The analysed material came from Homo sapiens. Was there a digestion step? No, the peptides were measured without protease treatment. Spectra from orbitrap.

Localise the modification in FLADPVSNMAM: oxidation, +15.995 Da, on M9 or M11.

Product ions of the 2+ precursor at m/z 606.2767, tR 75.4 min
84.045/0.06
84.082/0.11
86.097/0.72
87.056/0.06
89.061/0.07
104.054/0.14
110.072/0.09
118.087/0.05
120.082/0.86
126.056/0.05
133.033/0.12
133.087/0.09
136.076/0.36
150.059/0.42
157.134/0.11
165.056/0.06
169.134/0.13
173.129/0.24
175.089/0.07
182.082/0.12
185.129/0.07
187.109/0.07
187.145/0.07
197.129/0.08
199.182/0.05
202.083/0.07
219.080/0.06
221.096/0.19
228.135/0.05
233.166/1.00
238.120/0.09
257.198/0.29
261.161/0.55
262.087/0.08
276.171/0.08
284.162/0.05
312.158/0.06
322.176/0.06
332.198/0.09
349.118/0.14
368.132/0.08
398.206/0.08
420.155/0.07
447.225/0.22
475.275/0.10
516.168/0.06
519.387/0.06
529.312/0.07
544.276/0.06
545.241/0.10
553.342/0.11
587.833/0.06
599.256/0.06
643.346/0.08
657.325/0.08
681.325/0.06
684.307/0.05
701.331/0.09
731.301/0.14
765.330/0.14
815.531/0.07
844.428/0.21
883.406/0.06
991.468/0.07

There is a fit between y(1)+ at 150.059, y(2)+ at 221.096 and b(9)+ at 991.468 and M9, and none between y(1)+ at 150.059, y(2)+ at 221.096 and b(9)+ at 991.468 and M11. Site: M9. Peptide: FLADPVSNM[Oxidation]AM.

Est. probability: 99%
Assigned peaks: 150.059 (y(1)+) | 221.096 (y(2)+) | 368.132 (y(3)+) | 765.330 (y(7)+) | 261.161 (b(2)+) | 332.198 (b(3)+) | 447.225 (b(4)+) | 544.276 (b(5)+) | 643.346 (b(6)+) | 844.428 (b(8)+) | 991.468 (b(9)+) | 701.331 (y(7)-CH4SO+) | 233.166 (a(2)+) | 157.134 (internal-LA-CO) | 169.134 (internal-PV-CO) | 185.129 (internal-LA) | 187.109 (internal-VS) | 197.129 (internal-PV) | 202.083 (internal-SN) | 219.080 (internal-M[Oxidation]A) | 262.087 (internal-NM[Oxidation]) | 284.162 (internal-PVS) | 312.158 (internal-DPV) | 349.118 (internal-SNM[Oxidation]) | 398.206 (internal-PVSN) | 420.155 (internal-SNM[Oxidation]A) | 545.241 (internal-PVSNM[Oxidation]) | 86.097 (immonium L/I) | 87.056 (immonium N) | 104.054 (immonium M) | 120.082 (immonium F)